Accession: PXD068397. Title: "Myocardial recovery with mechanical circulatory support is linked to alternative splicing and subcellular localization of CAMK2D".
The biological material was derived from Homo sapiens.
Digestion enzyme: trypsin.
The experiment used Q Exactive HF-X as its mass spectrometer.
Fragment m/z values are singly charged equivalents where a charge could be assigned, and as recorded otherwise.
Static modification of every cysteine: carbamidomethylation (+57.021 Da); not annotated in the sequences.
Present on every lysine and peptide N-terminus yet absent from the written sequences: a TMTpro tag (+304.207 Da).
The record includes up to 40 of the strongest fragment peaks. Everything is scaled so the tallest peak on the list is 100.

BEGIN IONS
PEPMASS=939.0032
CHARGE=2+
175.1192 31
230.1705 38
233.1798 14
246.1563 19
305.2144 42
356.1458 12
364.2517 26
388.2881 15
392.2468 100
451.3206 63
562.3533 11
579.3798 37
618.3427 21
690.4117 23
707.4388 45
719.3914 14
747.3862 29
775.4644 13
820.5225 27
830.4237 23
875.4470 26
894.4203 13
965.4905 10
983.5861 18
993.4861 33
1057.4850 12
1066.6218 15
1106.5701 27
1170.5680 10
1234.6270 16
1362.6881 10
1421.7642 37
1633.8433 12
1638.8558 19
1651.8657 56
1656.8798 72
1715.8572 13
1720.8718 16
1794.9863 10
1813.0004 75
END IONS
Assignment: SPEEM(ox)YIQQK
Estimated probability: 0.99
Mods: oxidation on M5
Intensity explained: 60%
Bond coverage: 8 of 9
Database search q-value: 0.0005
Organism: Homo sapiens
Annotated peaks: 305.2144 is cleaved tag; 356.1458 is internal PEE; 364.2517 is a1; 392.2468 is b1; 451.3206 is y1; 562.3533 is y2-NH3; 579.3798 is y2; 618.3427 is b3; 690.4117 is y3-NH3; 707.4388 is y3; 719.3914 is a4; 747.3862 is b4; 820.5225 is y4; 830.4237 is b5-CH4SO; 894.4203 is b5; 983.5861 is y5; 993.4861 is b6-CH4SO; 1057.4850 is b6; 1066.6218 is y6-CH4SO; 1106.5701 is b7-CH4SO; 1170.5680 is b7; 1234.6270 is b8-CH4SO; 1362.6881 is b9-CH4SO; 1421.7642 is y9-CH4SO